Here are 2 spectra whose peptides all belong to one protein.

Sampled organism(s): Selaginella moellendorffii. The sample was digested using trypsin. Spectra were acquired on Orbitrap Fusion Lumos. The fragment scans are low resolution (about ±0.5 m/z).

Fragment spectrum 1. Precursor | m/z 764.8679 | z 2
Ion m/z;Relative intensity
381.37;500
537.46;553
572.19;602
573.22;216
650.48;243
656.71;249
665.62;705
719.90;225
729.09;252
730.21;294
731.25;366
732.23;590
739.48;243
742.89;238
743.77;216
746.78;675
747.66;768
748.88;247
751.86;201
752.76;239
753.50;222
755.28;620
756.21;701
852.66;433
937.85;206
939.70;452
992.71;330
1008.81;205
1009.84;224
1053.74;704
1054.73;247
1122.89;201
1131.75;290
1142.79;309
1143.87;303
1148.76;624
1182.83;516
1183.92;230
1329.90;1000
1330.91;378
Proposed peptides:
1) AQFENSSDIGVFSK | 0.99
Matched peaks:
y3 381.37
y5 537.46
y6 650.48
y12-H2O 2+ 656.71
y12 2+ 665.62
p-H2O 2+ 756.21
y8 852.66
y9 939.70
b9 992.71
y10 1053.74
y10 isotope 1054.73
b11-NH3 1131.75
b11 1148.76
y11 1182.83
y11 isotope 1183.92
y12 1329.90
y12 isotope 1330.91

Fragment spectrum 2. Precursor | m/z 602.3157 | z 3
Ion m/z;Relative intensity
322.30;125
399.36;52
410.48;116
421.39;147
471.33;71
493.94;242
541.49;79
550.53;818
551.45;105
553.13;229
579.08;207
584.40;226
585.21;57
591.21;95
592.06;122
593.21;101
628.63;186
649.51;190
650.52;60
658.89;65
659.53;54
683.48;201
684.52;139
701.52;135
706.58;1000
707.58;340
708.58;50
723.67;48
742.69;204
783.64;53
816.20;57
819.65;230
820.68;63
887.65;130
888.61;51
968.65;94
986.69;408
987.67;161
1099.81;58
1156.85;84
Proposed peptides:
1) ETEELVADVLGVEVFR | 0.99
Matched peaks:
y2 322.30
y7 2+ 410.48
y3 421.39
b4-H2O 471.33
b9 2+ 493.94
b10-H2O 2+ 541.49
y4 or b10 2+ 550.53
y10 2+ 553.13
b11 2+ 579.08
b5-H2O 584.40
b5-H2O isotope 585.21
b12 2+ 628.63
y5 649.51
y5 isotope 650.52
b6-H2O 683.48
b6 701.52
y6 706.58
y6 isotope 707.58
y13 2+ 723.67
b14 2+ 742.69
b15 2+ 816.20
y7 819.65
y7 isotope 820.68
b8 887.65
b8 isotope 888.61
b9-H2O 968.65
b9 986.69
b9 isotope 987.67
b10 1099.81
b11 1156.85

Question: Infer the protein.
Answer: Eukaryotic translation initiation factor 6 (EIF6, D8T0Y2).

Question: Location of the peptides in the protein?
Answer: AQFENSSDIGVFSK (5-18), ETEELVADVLGVEVFR (124-139).

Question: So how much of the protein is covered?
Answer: 12% of the protein: 30 of 245 residues.